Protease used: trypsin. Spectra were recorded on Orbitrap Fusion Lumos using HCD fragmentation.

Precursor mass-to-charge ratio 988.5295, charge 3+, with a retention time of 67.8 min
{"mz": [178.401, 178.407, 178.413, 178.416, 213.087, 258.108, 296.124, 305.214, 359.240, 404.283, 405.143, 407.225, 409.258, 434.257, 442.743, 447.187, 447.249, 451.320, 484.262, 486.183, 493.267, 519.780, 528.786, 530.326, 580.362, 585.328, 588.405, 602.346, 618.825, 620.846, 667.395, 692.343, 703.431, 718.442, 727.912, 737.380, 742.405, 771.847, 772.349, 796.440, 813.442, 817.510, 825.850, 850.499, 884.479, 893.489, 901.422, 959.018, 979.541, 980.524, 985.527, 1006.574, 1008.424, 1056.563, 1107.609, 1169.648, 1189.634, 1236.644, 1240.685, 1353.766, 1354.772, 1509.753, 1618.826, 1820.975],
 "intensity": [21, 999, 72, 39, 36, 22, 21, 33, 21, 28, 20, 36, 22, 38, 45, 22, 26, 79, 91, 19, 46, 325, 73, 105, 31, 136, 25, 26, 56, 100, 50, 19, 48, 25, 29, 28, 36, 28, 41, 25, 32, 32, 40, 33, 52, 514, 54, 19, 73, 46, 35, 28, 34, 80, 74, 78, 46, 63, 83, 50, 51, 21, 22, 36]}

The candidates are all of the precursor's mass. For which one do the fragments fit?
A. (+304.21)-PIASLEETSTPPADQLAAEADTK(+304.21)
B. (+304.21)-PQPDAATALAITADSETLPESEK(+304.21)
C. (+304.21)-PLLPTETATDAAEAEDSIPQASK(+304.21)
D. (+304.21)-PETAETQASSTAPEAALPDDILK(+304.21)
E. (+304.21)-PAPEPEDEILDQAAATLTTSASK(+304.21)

Best fit: B

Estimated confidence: 99%
Fragment ions: 451.320 y1, 580.362 y2, 667.395 y3, 796.440 y4, 893.489 y5, 447.249 y5^2+, 1006.574 y6, 1509.753 y11, 530.326 b2, 742.405 b4, 813.442 b5, 884.479 b6, 985.527 b7, 1056.563 b8, 1169.648 b9, 1240.685 b10, 1353.766 b11, 258.108 int DAA, 305.214 tag ion, 1354.772 b11 isotope